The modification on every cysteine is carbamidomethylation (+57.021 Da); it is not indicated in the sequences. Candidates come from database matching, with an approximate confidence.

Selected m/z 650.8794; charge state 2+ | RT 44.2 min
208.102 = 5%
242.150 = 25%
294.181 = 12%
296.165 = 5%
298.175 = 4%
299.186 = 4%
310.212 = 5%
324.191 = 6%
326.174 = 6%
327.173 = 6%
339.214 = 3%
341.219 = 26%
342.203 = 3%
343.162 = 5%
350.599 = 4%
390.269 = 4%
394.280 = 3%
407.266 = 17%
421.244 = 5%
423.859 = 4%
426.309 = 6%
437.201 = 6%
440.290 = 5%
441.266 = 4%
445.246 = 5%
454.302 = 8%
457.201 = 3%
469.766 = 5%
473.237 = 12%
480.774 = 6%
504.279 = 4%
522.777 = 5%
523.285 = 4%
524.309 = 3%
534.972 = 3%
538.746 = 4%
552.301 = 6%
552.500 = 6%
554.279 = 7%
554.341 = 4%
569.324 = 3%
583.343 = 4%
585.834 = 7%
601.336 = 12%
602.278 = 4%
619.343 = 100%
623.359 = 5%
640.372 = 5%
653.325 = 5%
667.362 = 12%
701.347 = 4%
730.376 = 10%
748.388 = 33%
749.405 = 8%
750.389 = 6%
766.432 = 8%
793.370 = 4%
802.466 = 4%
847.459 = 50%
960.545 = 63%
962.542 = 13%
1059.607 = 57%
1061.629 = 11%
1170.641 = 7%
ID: IQVLVEPDLFK, secure, 99%
Elemental formula: C62H101N13O17; Calculated monoisotopic mass: 1299.7438 Da; Intensity explained: 68%; Backbone bonds with an ion: 7 of 10; Protein: Galectin 3 (LGALS3, A0AC11BWA1); Protein positions: 208-218; Neutral mass: 1299.744 Da; Order not shown by the fragments: I1-Q2, P7-D8, F10-K11
Annotation:
* 619.34 = y5
* 960.55 = y8
* 1059.61 = y9
* 847.46 = y7
* 748.39 = y6
* 341.22 = b3
* 242.15 = b2
* 407.27 = y3
* 473.24 = internal PDLF
* 601.34 = y5-H2O
* 294.18 = y2
* 730.38 = y6-H2O
* 454.30 = b4
* 1170.64 = y10-NH3
* 426.31 = a4
* 324.19 = b3-NH3
* 326.17 = internal VEP
* 480.77 = y8++
* 440.29 = internal QVLV
* 504.28 = y4-H2O
* 342.20 = internal LVE

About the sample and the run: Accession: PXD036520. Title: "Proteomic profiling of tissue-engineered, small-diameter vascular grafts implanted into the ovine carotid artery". The sample was taken from Ovis aries. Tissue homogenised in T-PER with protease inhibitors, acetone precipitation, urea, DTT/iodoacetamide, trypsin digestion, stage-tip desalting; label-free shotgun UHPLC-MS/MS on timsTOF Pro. The enzyme used for digestion was trypsin. Instrument | timsTOF Pro.